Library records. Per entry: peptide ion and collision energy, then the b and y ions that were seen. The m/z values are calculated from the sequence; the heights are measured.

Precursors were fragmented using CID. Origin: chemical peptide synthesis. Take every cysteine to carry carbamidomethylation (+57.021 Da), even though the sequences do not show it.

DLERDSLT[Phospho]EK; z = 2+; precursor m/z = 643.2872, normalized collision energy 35
> [585.774, 100] <y9++>
> [629.289, 47] <b5>
> [829.405, 19] <b7>
> [276.155, 17] <y2>
> [1139.462, 15] <b9>
> [657.286, 12] <y5>
> [415.206, 10] <b7++>
> [514.262, 8] <b4>
> [457.169, 6] <y3>
> [464.710, 6] <y7++>
> [529.232, 6] <y8++>
> [772.312, 5] <y6>
> [570.253, 4] <y4>
> [716.321, 4] <b6>
> [358.161, 3] <b3>
> [229.118, 2] <b2>
> [505.713, 2] <b8++>
> [1010.419, 2] <b8>
> [315.148, 1] <b5++>
> [928.414, 1] <y7>

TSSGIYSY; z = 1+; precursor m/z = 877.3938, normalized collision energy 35
> [609.288, 100] <b6>
> [696.320, 81] <b7>
> [446.225, 70] <b5>
> [689.314, 58] <y6>
> [432.177, 34] <y3>
> [545.261, 9] <y4>
> [602.282, 7] <y5>
> [333.140, 5] <b4>
> [269.113, 3] <y2>
> [776.346, 3] <y7>

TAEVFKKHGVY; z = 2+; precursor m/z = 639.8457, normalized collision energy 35
> [549.309, 100] <b10++>
> [878.488, 54] <y7>
> [475.230, 29] <y4>
> [553.803, 29] <y9++>
> [489.282, 24] <y8++>
> [603.325, 24] <y5>
> [731.420, 24] <y6>
> [302.135, 23] <b3>
> [804.461, 21] <b7>
> [977.557, 18] <y8>
> [548.271, 15] <b5>
> [589.322, 12] <y10++>
> [401.203, 11] <b4>
> [1106.599, 7] <y9>
> [499.775, 6] <b9++>
> [402.734, 4] <b7++>
> [439.748, 4] <y7++>
> [471.264, 4] <b8++>
> [338.171, 3] <y3>
> [366.214, 3] <y6++>
> [676.366, 3] <b6>
> [998.542, 3] <b9>
> [281.150, 2] <y2>
> [941.520, 2] <b8>
> [1097.610, 1] <b10>

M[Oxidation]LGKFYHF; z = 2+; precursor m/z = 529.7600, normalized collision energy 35
> [456.242, 100] <y7++>
> [447.221, 86] <b7++>
> [798.393, 38] <y6>
> [613.277, 17] <y4>
> [261.127, 16] <b2>
> [466.208, 14] <y3>
> [303.145, 13] <y2>
> [756.375, 13] <b6>
> [378.691, 11] <b6++>
> [893.434, 10] <b7>
> [166.086, 5] <y1>
> [318.148, 4] <b3>
> [446.243, 4] <b4>
> [593.312, 4] <b5>
> [741.372, 4] <y5>
> [399.700, 3] <y6++>
> [911.477, 3] <y7>

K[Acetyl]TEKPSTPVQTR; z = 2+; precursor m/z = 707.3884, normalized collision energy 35
> [885.479, 100] <y8>
> [600.346, 15] <y5>
> [401.203, 12] <b3>
> [272.160, 8] <b2>
> [1013.574, 8] <y9>
> [507.291, 5] <y9++>
> [529.298, 5] <b4>
> [814.430, 5] <b7>
> [357.195, 4] <b6++>
> [1142.616, 4] <y10>
> [622.336, 3] <y11++>
> [701.394, 3] <y6>
> [788.426, 3] <y7>
> [404.225, 2] <y3>
> [1010.552, 2] <b9>
> [1239.658, 2] <b11>
> [443.243, 1] <y8++>
> [503.294, 1] <y4>
> [571.812, 1] <y10++>
> [1138.610, 1] <b10>

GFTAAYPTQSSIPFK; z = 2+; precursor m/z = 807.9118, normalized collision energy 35
> [1004.541, 100] <y9>
> [391.234, 45] <y3>
> [1224.589, 37] <b12>
> [1167.604, 35] <y10>
> [611.282, 29] <b6>
> [448.219, 10] <b5>
> [1238.642, 10] <y11>
> [678.382, 5] <y6>
> [705.867, 5] <y13++>
> [504.318, 4] <y4>
> [584.306, 4] <y10++>
> [1111.505, 3] <b11>
> [306.145, 2] <b3>
> [377.182, 2] <b4>
> [403.724, 2] <y7++>
> [591.350, 2] <y5>
> [708.335, 2] <b7>
> [907.488, 2] <y8>
> [937.441, 2] <b9>
> [1024.473, 2] <b10>
> [1309.679, 2] <y12>
> [1468.711, 2] <b14>
> [294.181, 1] <y2>
> [655.343, 1] <y12++>